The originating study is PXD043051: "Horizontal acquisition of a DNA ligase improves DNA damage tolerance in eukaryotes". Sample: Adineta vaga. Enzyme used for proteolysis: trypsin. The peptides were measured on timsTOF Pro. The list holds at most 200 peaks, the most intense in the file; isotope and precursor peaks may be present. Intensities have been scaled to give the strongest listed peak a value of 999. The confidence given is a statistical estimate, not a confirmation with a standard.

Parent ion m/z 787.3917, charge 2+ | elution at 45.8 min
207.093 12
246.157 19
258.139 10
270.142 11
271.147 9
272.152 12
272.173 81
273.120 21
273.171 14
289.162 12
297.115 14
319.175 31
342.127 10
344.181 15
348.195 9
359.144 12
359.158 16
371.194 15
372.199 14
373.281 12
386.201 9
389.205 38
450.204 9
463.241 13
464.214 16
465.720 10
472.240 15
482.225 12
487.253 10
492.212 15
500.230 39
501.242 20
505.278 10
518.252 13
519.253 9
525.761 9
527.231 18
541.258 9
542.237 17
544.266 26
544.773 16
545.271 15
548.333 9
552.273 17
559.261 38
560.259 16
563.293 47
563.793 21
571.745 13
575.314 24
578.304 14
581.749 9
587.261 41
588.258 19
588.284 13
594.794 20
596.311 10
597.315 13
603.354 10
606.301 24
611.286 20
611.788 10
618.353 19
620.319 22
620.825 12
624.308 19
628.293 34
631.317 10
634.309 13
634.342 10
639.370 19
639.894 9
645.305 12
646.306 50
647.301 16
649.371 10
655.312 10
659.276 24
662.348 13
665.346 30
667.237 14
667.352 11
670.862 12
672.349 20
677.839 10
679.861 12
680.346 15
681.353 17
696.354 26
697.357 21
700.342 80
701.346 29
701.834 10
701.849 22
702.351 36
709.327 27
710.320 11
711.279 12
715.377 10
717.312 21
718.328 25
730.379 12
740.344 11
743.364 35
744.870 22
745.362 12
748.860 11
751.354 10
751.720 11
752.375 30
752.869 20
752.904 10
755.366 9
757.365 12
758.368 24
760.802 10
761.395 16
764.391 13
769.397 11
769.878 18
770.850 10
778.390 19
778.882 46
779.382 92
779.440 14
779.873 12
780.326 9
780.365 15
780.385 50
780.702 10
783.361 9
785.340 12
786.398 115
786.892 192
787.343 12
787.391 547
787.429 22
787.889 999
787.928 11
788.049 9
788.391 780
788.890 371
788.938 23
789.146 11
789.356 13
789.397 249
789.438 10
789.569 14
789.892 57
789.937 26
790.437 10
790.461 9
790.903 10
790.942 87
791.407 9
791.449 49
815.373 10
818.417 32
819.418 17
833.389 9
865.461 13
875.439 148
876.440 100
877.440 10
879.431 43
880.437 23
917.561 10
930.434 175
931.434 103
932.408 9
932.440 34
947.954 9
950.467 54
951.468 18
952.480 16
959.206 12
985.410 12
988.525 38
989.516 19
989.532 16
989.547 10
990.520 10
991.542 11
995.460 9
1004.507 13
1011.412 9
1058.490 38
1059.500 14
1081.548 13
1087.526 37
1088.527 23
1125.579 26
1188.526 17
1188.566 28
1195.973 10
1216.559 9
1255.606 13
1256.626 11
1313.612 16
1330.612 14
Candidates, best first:
  SQGITHAGIFGADGSR	0.99
Molecular formula: C66H104N22O23
Intensity explained: 46%
Cleavages seen: 9 of 15
Peak assignments: 319.18 -> y3; 709.33 -> y7; 879.43 -> y9; 950.47 -> y10; 1087.53 -> y11; 544.27 -> y11^2; 1188.57 -> y12; 594.79 -> y12^2; 273.12 -> b3; 386.20 -> b4; 487.25 -> b5; 624.31 -> b6; 752.38 -> b8; 865.46 -> b9; 1255.61 -> b13; 700.34 -> b15^2; 606.30 -> b6-18; 596.31 -> a6; 778.39 -> prec-18^2; 778.88 -> prec-17^2; 787.39 -> prec^2; 544.77 -> y11^2+i; 545.27 -> y11^2+2i; 787.89 -> prec^2+i; 788.39 -> prec^2+2i; 788.89 -> prec^2+3i; 880.44 -> y9+i; 951.47 -> y10+i; 1088.53 -> y11+i